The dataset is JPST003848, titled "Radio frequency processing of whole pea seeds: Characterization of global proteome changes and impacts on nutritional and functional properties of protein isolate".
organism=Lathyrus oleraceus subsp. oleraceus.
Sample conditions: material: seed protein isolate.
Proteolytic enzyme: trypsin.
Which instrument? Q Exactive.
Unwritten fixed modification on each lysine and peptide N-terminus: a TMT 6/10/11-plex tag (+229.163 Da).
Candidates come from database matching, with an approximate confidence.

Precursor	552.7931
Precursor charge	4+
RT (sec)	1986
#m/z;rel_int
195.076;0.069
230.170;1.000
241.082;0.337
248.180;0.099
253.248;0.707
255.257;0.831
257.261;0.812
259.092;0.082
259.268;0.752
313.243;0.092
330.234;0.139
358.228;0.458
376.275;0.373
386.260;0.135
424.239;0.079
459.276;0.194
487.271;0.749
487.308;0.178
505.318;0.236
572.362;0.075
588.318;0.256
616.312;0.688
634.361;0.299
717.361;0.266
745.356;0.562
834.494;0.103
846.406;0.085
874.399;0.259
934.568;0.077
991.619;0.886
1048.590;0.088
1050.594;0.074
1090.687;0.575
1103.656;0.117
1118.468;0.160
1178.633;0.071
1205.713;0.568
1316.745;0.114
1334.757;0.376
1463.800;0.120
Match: QEEEEEDVKEEK (near certain, 99%)
Mods: only the fixed ones; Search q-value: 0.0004; Species: Pisum sativum; Neutral mass: 2207.143 Da; Stretches of unproven order: none
Peak assignments: 230.170 = tag ion | 241.082 = internal EE-H2O | 259.092 = internal EE | 330.234 = a1 | 358.228 = b1 | 376.275 = y1 | 459.276 = a2 | 487.271 = b2 | 487.308 = y2-H2O | 505.318 = y2 | 572.362 = internal DVK | 588.318 = a3 | 616.312 = b3 | 634.361 = y3 | 717.361 = a4 | 745.356 = b4 | 846.406 = a5 | 874.399 = b5 | 991.619 = y4 | 1090.687 = y5 | 1118.468 = b7 | 1205.713 = y6 | 1316.745 = y7-H2O | 1334.757 = y7 | 1463.800 = y8